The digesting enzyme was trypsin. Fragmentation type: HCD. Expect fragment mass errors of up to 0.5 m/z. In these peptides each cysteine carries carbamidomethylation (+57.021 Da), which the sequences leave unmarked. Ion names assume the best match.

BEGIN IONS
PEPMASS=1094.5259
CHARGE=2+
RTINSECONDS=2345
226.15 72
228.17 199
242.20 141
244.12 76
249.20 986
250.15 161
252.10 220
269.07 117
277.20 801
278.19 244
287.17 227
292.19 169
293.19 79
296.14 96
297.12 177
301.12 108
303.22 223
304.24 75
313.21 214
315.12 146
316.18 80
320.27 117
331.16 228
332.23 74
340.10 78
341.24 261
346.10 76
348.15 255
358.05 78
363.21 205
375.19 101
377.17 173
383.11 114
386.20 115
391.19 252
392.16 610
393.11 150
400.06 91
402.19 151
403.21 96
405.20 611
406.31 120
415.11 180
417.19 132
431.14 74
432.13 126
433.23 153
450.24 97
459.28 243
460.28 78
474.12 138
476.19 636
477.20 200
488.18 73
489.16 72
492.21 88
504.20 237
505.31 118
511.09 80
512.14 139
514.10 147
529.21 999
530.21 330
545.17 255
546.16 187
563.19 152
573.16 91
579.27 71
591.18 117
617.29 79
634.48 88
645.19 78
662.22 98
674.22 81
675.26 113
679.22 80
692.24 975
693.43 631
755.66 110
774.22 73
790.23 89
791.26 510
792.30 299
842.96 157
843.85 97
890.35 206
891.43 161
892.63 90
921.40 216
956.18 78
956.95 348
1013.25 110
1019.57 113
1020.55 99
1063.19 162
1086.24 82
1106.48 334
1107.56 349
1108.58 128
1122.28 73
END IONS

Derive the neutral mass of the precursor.
From (m/z − 1.00728) × 2 we get 2187.037 Da.

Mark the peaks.
* 249.20 = a2
* 277.20 = b2
* 348.15 = b3
* 377.17 = a4
* 392.16 = y3
* 393.11 = y3 isotope
* 405.20 = b4
* 406.31 = b4 isotope
* 504.20 = b5
* 512.14 = y4-NH3
* 529.21 = y4
* 530.21 = y4 isotope
* 563.19 = a6
* 591.18 = b6
* 662.22 = b7
* 674.22 = y5-H2O
* 675.26 = y5-NH3
* 692.24 = y5
* 774.22 = y6-NH3
* 791.26 = y6
* 792.30 = y6 isotope
* 842.96 = y14++
* 890.35 = y7
* 1019.57 = y8
* 1106.48 = y9

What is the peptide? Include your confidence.
YLAGVSAQYESEVVYHNMK
Est. probability: 99%